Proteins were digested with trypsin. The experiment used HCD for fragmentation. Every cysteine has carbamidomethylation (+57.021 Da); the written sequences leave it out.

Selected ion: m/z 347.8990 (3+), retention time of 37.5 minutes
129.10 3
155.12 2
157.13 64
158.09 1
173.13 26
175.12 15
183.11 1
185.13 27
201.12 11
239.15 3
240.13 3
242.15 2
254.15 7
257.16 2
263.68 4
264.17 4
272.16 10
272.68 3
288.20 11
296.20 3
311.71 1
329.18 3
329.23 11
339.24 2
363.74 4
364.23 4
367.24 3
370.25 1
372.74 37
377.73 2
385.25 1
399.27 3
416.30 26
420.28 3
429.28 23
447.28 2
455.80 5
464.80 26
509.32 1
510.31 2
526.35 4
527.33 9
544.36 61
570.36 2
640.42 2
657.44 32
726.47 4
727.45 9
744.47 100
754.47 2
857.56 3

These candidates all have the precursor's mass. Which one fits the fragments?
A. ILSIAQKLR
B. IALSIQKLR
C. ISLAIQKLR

Which one? B, IALSIQKLR.

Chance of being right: 99%
Peaks accounted for:
| m/z | ion |
|---|---|
| 157.13 | a2 |
| 158.09 | y1-NH3 |
| 173.13 | internal LS-CO |
| 175.12 | y1 |
| 183.11 | internal LS-H2O |
| 185.13 | b2 |
| 201.12 | internal LS |
| 242.15 | internal IQ |
| 254.15 | internal ALS-H2O |
| 257.16 | internal QK |
| 264.17 | y4-NH3++ |
| 272.16 | internal ALS |
| 272.68 | y4++ |
| 288.20 | y2 |
| 329.18 | internal SIQ |
| 329.23 | y5++ |
| 363.74 | y6-H2O++ |
| 367.24 | b4-H2O |
| 370.25 | internal IQK |
| 372.74 | y6++ |
| 385.25 | b4 |
| 399.27 | y3-NH3 |
| 416.30 | y3 |
| 420.28 | y7-H2O++ |
| 429.28 | y7++ |
| 455.80 | y8-H2O++ |
| 464.80 | y8++ |
| 526.35 | y4-H2O |
| 527.33 | y4-NH3 |
| 544.36 | y4 |
| 640.42 | y5-NH3 |
| 657.44 | y5 |
| 726.47 | y6-H2O |
| 727.45 | y6-NH3 |
| 744.47 | y6 |
| 857.56 | y7 |